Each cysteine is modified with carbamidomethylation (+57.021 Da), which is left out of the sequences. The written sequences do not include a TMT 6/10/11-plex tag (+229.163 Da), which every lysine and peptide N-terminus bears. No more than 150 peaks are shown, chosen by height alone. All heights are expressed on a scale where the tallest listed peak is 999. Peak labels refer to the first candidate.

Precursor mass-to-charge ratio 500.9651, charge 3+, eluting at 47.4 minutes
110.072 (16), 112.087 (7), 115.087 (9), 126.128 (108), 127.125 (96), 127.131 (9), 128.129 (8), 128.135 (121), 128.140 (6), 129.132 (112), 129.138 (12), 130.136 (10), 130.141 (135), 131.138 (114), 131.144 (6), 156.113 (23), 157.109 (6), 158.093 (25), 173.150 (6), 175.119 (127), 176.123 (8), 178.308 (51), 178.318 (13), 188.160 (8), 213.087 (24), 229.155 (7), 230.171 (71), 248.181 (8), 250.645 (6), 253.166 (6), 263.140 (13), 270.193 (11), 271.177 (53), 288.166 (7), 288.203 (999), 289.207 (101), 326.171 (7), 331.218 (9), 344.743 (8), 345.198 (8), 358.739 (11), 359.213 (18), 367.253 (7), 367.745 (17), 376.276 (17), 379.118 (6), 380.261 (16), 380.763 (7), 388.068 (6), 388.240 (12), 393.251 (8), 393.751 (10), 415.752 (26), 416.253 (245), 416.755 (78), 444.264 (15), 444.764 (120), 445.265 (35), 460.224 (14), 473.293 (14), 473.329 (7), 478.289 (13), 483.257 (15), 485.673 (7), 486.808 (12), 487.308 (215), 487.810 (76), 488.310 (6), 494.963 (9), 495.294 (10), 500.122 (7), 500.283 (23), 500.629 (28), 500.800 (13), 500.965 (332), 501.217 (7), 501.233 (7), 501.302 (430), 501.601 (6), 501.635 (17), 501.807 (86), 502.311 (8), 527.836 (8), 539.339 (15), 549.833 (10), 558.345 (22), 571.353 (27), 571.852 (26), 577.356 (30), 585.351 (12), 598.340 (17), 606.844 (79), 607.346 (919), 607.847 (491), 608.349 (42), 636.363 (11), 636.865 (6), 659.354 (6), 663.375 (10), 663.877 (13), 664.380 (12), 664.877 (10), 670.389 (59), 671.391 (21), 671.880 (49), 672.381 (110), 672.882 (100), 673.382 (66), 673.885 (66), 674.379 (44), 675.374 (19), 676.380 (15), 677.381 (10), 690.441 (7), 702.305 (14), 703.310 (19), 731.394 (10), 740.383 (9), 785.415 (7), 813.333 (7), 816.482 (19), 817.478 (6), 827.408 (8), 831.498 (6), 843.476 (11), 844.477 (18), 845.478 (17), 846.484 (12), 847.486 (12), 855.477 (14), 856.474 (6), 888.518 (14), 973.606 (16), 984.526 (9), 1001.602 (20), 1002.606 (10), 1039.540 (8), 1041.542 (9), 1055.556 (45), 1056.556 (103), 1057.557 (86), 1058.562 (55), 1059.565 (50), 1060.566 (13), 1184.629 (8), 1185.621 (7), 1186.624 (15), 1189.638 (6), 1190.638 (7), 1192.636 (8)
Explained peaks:
y1	175.119
y2	288.203
y4²⁺	250.645
y6	670.389
y7	785.415
b1	359.213
b2²⁺	358.739
b3	831.498
b3²⁺	416.253
b4	888.518
b4²⁺	444.764
b5	1001.602
b6²⁺	549.833
b7²⁺	607.346
y1-H2O	157.109
y1-NH3	158.093
y2-H2O	270.193
y2-NH3	271.177
y4-NH3	483.257
b7-H2O²⁺	598.340
a1	331.218
a5	973.606
p-H2O³⁺	494.963
p-NH3³⁺	495.294
p³⁺	500.965
int(PD)	213.087
int(IPD)	326.171
int(KD)	473.293
imm R-NH3	112.087
tag ion	230.171
reporter ion	126.128
reporter ion	127.125
reporter ion	127.131
reporter ion	128.129
reporter ion	128.135
reporter ion	128.140
reporter ion	129.132
reporter ion	129.138
reporter ion	130.136
reporter ion	130.141
reporter ion	131.138
reporter ion	131.144
y1+i	176.123
y2+i	289.207
b3²⁺+i	416.755
b4²⁺+i	445.265
p³⁺+i	501.302
p³⁺+2i	501.635
b7²⁺+i	607.847
b7²⁺+2i	608.349
y6+i	671.391
b5+i	1002.606
Top candidate: EKDGIPDLR
Match confidence: very high
PTMs: only the fixed ones; Backbone bonds with an ion: 8 of 8; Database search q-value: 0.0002

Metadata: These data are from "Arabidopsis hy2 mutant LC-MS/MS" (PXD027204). The biological source of the sample is Arabidopsis thaliana. Conditions of this sample: strain: Col-4; material: seedlings; genotype: wild type; medium: half-strength Murashige and Skoog, 1% sucrose, agar; fraction: 5. Digest: trypsin. MS instrument: Orbitrap Fusion Lumos | fragmentation: HCD.